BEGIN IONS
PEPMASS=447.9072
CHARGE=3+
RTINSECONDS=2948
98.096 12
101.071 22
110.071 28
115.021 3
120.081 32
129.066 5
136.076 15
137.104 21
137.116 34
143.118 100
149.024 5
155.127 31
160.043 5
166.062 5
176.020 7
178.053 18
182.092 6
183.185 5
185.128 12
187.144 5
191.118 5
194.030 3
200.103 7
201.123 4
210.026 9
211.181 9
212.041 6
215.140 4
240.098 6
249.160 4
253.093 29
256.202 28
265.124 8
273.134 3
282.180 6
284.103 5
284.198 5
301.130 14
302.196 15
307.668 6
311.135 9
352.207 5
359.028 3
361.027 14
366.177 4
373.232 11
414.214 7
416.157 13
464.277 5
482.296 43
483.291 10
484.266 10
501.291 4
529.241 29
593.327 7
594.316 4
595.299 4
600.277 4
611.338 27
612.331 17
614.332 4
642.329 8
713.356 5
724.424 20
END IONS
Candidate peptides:
* LYHDIAQQAFK(+8) | firm
Elemental formula: C56[13C]6H92N14[15N]2O17
Calculated monoisotopic mass: 1340.6968 Da
Mass error: +2.2 ppm
Intensity explained: 35%
Cleavages seen: 8 of 10
Protein: Eukaryotic translation initiation factor 3 subunit A (EIF3A, Q14152)
Species: Homo sapiens
Precursor neutral mass: 1340.700 Da
Residues whose order the peaks leave open: L1-H3
Peak annotations: 155.127 is y1 | 302.196 is y2 | 373.232 is y3 | 501.291 is y4 | 414.214 is b3 | 529.241 is b4 | 265.124 is b4^2 | 642.329 is b5 | 713.356 is b6 | 137.116 is y1-H2O | 484.266 is y4-NH3 | 249.160 is a2 | 614.332 is a5 | 366.177 is internal HDI | 416.157 is internal YHD | 101.071 is imm(Q) | 110.071 is imm(H) | 120.081 is imm(F) | 136.076 is imm(Y)

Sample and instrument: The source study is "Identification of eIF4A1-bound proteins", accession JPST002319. Species sampled: Homo sapiens. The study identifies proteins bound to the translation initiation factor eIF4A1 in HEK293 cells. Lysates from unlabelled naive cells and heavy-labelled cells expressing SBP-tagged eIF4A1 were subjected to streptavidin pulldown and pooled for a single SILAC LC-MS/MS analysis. Conditions of this sample: strain: HEK293; material: cells; extract: streptavidin pulldown; silac mix: light naive cells vs heavy SBP-tagged eIF4A1-expressing cells. Protease for the digest: trypsin. The peptides were measured on Q Exactive.